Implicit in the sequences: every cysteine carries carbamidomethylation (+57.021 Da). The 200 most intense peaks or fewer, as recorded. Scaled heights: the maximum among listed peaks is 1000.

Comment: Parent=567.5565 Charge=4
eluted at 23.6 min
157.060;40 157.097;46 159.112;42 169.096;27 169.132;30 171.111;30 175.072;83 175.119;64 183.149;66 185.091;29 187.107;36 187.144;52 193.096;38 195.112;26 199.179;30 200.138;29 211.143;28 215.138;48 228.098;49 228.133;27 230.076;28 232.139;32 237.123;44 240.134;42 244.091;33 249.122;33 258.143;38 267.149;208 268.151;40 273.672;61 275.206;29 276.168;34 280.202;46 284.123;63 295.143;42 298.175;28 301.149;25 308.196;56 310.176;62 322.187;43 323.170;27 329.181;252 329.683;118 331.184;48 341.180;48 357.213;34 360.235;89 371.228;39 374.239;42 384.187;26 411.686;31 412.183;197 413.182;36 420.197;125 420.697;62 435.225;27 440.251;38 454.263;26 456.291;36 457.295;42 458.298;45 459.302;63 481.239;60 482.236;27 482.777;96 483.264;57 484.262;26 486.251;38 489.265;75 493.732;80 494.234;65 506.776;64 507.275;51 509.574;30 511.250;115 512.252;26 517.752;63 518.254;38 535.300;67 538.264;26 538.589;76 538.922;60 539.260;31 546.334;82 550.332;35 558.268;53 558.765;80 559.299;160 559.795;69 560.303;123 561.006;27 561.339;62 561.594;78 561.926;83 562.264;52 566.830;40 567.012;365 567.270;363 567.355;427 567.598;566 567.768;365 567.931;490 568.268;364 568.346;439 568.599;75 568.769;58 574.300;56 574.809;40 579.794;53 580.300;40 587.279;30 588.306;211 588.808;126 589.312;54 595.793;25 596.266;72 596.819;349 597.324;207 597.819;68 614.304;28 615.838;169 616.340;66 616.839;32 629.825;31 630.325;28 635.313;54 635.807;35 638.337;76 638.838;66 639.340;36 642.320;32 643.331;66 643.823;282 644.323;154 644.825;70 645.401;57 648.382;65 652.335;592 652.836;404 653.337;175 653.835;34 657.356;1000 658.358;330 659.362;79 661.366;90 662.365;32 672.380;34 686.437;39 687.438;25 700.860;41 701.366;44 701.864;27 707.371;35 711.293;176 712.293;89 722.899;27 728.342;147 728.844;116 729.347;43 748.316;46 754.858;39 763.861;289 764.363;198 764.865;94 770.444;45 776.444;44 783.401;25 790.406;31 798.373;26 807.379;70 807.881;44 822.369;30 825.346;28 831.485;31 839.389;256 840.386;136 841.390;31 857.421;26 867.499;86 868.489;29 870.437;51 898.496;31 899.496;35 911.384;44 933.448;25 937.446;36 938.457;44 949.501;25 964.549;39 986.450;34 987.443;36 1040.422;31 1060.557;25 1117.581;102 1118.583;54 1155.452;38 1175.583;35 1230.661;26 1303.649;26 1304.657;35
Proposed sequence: KELDKNNIGYQPPIPADQVK
How sure: 99%
Molecular formula: C101H163N27O32 | Cleavages seen: 11 of 19 | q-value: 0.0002 | Residues whose order the peaks leave open: K1-E2, K5-G9, P15-A16, Q18-K20
Peak assignments: {"240.134": "b2-H2O", "258.143": "b2", "284.123": "PAD internal", "308.196": "PPI internal", "323.170": "QPP internal", "329.181": "y6 2+", "329.683": "y6 2+ isotope", "357.213": "y3-NH3", "371.228": "b3", "374.239": "y3", "412.183": "PADQ internal", "413.182": "PADQ internal isotope", "435.225": "b11 3+", "482.777": "y9 2+", "486.251": "b4", "489.265": "y4", "506.776": "b9 2+", "507.275": "b9 2+ isotope", "511.250": "PADQV internal", "512.252": "PADQV internal isotope", "579.794": "b10-NH3 2+", "580.300": "b10-NH3 2+ isotope", "588.306": "b10 2+", "588.808": "b10 2+ isotope", "589.312": "b10 2+ 2nd isotope", "643.331": "b11-H2O 2+", "643.823": "b11-NH3 2+", "644.323": "b11-NH3 2+ isotope", "644.825": "b11-NH3 2+ 2nd isotope", "652.335": "b11 2+", "652.836": "b11 2+ isotope", "653.337": "b11 2+ 2nd isotope", "653.835": "b11 2+ 3rd isotope", "657.356": "y6", "658.358": "y6 isotope", "659.362": "y6 2nd isotope", "700.860": "b12 2+", "701.366": "b12 2+ isotope", "701.864": "b12 2+ 2nd isotope", "770.444": "y7", "867.499": "y8", "964.549": "y9", "1303.649": "b11", "1304.657": "b11 isotope"}

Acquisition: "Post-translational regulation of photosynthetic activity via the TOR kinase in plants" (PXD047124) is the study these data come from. This one is from Nicotiana benthamiana. Recorded for this sample: material: leaf. The digestion used trypsin. The measurements used Q Exactive as the mass spectrometer and HCD for fragmentation.